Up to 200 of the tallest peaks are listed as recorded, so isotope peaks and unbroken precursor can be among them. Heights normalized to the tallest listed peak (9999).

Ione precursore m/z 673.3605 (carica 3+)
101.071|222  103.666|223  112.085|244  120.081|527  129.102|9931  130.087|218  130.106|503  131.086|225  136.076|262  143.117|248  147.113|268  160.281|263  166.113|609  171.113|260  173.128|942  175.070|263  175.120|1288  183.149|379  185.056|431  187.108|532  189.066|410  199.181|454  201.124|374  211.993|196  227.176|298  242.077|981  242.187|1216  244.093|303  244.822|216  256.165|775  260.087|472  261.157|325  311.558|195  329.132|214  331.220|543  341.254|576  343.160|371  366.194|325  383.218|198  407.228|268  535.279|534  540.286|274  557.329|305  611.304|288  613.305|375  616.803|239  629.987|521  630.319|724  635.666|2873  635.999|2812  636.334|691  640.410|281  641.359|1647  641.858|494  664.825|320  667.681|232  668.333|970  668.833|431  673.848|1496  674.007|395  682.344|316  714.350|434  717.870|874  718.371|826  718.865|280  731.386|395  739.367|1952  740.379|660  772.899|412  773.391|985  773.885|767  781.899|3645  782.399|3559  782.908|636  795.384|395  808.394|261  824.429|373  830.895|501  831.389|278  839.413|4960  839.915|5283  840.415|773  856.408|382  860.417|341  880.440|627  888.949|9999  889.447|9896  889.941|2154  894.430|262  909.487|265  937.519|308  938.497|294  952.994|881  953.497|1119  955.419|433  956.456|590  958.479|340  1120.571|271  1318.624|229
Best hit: IKVDQVNTFLESSPERR (confident, 99%)
Molecular formula: C87H144N26O29 | Theoretical neutral mass: 2017.0593 Da | Protein's organism: Saccharomyces cerevisiae | Neutral mass: 2017.060 Da
Fragment matches: immonium Q at 101.071, immonium R-NH3 at 112.085, immonium F at 120.081, y2^2+ at 166.113, internal SS at 175.070, y1 at 175.120, b2 at 242.187, internal DQ at 244.093, y2 at 331.220, b3 at 341.254, internal VDQ at 343.160, y6^2+ at 366.194, y4-NH3 at 540.286, y16^3+ at 635.666, y16^3+ M+1 at 635.999, y16^3+ M+2 at 636.334, precursor-NH3^3+ at 667.681, y11^2+ at 668.333, y11^2+ M+1 at 668.833, y6-NH3 at 714.350, y12^2+ at 717.870, y12^2+ M+1 at 718.371, y6 at 731.386, y13-H2O^2+ at 772.899, y13-NH3^2+ at 773.391, y13^2+ at 781.899, y13^2+ M+1 at 782.399, y14-NH3^2+ at 830.895, y14^2+ at 839.413, y14^2+ M+1 at 839.915, y14^2+ M+2 at 840.415, y7 at 860.417, y15-NH3^2+ at 880.440, y15^2+ at 888.949, y15^2+ M+1 at 889.447, y15^2+ M+2 at 889.941, y16^2+ at 952.994, y16^2+ M+1 at 953.497, y9 at 1120.571, y11-NH3 at 1318.624

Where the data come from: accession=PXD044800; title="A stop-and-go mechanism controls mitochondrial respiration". Source organism: Saccharomyces cerevisiae. Sample conditions: material: mitochondria. Digestion enzyme: trypsin. These spectra were measured on Orbitrap Exploris 480.